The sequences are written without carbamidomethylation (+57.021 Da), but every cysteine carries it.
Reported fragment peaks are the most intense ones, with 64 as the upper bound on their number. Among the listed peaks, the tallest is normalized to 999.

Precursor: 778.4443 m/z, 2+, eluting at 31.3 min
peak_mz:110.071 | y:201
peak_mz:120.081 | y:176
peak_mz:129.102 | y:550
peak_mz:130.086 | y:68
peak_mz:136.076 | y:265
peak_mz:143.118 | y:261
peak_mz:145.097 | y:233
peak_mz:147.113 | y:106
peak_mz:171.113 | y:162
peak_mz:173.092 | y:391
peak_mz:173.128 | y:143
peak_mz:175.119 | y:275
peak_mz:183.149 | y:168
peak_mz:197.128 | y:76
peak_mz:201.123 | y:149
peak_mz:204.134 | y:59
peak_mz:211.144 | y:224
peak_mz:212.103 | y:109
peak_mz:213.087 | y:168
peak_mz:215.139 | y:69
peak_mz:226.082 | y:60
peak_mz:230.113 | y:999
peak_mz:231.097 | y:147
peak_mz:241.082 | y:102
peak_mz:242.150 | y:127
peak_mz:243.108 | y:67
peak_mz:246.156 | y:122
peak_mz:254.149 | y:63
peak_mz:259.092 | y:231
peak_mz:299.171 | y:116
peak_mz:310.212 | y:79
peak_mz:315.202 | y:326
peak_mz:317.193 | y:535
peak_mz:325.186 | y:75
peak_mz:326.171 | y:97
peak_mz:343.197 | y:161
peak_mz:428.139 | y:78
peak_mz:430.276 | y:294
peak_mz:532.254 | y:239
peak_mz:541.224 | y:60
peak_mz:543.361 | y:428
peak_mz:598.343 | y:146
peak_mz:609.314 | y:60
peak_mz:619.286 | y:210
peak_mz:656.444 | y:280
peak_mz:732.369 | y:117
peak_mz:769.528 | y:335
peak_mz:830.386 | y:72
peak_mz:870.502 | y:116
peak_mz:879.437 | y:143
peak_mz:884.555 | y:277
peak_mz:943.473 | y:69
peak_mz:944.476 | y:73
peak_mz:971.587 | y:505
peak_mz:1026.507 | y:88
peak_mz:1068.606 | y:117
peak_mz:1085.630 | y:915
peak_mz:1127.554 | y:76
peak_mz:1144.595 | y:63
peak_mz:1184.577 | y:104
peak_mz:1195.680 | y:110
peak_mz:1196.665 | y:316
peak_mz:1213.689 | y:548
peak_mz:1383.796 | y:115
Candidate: TAGLQNSDLILIAAR (near certain)
Modifications: none
Formula: C67H118N20O22
Theoretical neutral mass: 1554.8730 Da
Backbone bonds with an ion: 13 of 14
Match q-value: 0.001
Source protein: Replicative DNA helicase (Cthe_2256, A3DHM9)
Location: 197-211
Species: Acetivibrio thermocellus
Measured neutral mass: 1554.874 Da
Ions assigned: 230.11 b3; 1085.63 y10; 1213.69 y11; 317.19 y3; 971.59 y9; 543.36 y5; 173.09 b2; 769.53 y7; 315.20 a4; 1196.67 y11-NH3; 430.28 y4; 656.44 y6; 884.56 y8; 175.12 y1; 143.12 int. GL-CO; 145.10 a2; 171.11 int. GL; 343.20 b4; 598.34 y11-H2O(2+); 242.15 int. LQ; 246.16 y2; 1068.61 y10-NH3; 299.17 int. GLQ; 1383.80 y13; 1195.68 y11-H2O; 212.10 b3-H2O; 325.19 b4-H2O; 243.11 int. QN

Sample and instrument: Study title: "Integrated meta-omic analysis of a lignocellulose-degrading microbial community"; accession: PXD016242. Sample conditions: organism: SEM1b microbial consortium (Ruminiclostridium thermocellum, Coprothermobacter proteolyticus, Methanothermobacter thermautotrophicus and others); material: cells from culture; medium: spruce cellulose medium; time: 18 h. Cleavage enzyme: trypsin. Instrument: Q Exactive, HCD.